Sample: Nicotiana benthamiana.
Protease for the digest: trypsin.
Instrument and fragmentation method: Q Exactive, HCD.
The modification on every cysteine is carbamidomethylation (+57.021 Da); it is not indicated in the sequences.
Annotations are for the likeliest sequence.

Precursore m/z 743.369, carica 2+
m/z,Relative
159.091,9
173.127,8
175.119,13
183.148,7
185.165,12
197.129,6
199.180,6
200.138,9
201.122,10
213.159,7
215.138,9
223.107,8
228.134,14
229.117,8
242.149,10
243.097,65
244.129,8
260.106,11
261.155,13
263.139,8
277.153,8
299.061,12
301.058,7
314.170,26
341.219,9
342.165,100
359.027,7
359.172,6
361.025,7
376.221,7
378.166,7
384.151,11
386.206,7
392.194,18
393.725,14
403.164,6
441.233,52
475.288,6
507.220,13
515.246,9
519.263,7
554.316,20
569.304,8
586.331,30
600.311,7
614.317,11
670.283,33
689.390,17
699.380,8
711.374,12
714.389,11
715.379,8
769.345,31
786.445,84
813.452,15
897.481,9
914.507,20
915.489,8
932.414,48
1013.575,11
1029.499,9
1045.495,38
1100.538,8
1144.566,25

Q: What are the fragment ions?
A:
261.155,y2
392.194,y3
507.220,y4
670.283,y5
769.345,y6
932.414,y7
1045.495,y8
1144.566,y9
243.097,b2
342.165,b3
441.233,b4
554.316,b5
244.129,y2-NH3
314.170,a3
185.165,VL-CO internal
201.122,EV-CO internal
213.159,VL internal
229.117,EV internal
263.139,YV internal
277.153,LY internal
376.221,VLY internal
378.166,VYD internal
475.288,VVLY internal

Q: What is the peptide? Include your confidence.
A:
1. (ac)-AEVVLYVYDMNK (confident, 99%)